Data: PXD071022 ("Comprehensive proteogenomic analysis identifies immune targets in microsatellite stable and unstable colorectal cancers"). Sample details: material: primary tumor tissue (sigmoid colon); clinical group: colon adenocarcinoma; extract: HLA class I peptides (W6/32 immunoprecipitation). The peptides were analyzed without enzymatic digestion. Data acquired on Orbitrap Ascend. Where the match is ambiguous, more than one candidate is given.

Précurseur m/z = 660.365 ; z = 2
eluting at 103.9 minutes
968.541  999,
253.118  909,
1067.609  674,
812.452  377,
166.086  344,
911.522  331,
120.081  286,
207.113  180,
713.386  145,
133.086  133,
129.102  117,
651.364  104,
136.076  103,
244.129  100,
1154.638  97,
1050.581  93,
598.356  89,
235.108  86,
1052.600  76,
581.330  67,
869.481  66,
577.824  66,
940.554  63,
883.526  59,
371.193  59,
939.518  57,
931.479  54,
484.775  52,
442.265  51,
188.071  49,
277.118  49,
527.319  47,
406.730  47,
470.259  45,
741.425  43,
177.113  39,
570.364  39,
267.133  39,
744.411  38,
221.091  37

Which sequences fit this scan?
KELNIDVVGVSF, confident, 99%

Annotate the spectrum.
mz,ion
166.09,y1
253.12,y2
598.36,b5
713.39,b6
812.45,b7
406.73,b7²⁺
911.52,b8
968.54,b9
484.78,b9²⁺
1067.61,b10
1154.64,b11
577.82,b11²⁺
235.11,y2-H2O
581.33,b5-NH3
1050.58,b10-NH3
570.36,a5
883.53,a8
651.36,prec-H2O²⁺
244.13,int. GVS
371.19,int. DVVG
470.26,int. ELNI
120.08,imm. F

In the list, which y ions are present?
y1 and y2.

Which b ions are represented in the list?
b5, b6, b7, b8, b9, b10 and b11.